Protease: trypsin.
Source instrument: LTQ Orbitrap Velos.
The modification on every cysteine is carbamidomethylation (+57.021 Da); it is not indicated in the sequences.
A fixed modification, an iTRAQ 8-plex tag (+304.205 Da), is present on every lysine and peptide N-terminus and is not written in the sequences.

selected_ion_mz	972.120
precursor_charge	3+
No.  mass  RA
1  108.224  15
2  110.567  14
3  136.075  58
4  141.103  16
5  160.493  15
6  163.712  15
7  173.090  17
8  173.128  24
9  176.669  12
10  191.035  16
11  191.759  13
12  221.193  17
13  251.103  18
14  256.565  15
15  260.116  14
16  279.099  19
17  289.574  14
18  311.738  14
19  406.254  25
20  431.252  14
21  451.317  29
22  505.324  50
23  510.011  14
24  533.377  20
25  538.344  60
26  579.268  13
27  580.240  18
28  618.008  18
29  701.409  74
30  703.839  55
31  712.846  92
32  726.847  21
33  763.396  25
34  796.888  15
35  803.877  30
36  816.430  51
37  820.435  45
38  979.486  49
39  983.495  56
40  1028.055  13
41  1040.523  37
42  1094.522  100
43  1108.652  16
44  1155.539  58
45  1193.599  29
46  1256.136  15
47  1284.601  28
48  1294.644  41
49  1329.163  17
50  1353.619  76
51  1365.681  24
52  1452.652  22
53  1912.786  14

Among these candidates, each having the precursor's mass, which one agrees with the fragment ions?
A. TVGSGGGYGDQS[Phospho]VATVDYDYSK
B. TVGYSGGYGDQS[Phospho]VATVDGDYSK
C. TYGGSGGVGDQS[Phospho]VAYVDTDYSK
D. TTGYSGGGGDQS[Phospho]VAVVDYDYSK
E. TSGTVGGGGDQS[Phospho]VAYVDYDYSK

TVGSGGGYGDQS[Phospho]VATVDYDYSK, choice A. Matched b and y ions by option: 15 for A, 6 for B, 10 for C, 8 for D and 8 for E.

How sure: confident
Fragment assignments:
136.08  imm Y
173.09  internal AT
406.25  b1+
451.32  y1+
505.32  b2+
538.34  y2+
701.41  y3+
816.43  y4+
820.44  b7+
979.49  y5+
983.50  b8+
1040.52  b9+
1094.52  y6+
1155.54  b10+
1193.60  y7+
1294.64  y8+
1365.68  y9+